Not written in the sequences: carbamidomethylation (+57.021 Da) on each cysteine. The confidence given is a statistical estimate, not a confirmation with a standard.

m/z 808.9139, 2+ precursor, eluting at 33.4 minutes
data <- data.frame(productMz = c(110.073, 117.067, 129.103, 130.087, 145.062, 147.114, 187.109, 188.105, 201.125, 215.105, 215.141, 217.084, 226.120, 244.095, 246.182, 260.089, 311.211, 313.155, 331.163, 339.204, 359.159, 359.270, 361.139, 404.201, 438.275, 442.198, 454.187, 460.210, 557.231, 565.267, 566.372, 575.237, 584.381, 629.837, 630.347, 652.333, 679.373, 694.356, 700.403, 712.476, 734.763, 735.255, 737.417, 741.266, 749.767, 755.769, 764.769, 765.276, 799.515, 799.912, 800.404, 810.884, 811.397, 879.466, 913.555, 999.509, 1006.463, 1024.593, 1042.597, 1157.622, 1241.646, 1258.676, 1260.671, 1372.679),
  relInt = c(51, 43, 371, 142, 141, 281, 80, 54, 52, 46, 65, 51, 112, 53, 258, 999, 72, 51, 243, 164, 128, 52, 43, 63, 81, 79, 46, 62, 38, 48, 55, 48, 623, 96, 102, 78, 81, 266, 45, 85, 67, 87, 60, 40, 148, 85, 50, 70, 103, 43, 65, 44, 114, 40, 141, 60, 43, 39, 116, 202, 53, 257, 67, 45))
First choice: SGDVTDENSKPGAIVK 99%
Modified residues: none
Calculated monoisotopic mass: 1615.8053 Da
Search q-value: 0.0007
From protein: Elongation factor 2 (EFT2, Q5A0M4)
Protein positions: 805-820
Precursor neutral mass: 1615.813 Da
Annotation:
260.089 → b3
584.381 → y6
129.103 → y1-H2O
147.114 → y1
246.182 → y2
1258.676 → y12
331.163 → a4
1157.622 → y11
339.204 → internal PGAI
130.087 → y1-NH3
145.062 → b2
913.555 → y9
359.159 → b4
1042.597 → y10
226.120 → internal PGA
799.515 → y8
629.837 → y12++
712.476 → y7
679.373 → y13++
438.275 → internal PGAIV
187.109 → internal DV-CO
442.198 → b5-H2O
800.404 → precursor-NH3++
460.210 → b5
1241.646 → y12-NH3
244.095 → internal EN
359.270 → y3
201.125 → internal VT
217.084 → internal TD
575.237 → b6
215.105 → internal DV
799.912 → precursor-H2O++
117.067 → a2
1024.593 → y10-H2O
557.231 → b6-H2O

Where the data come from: The sample was sourced from Candida albicans. Recorded for this sample: material: isolated mitochondria; extract: FASP trypsin digest. The proteins were cleaved with trypsin. Instrument: LTQ Orbitrap Elite, HCD.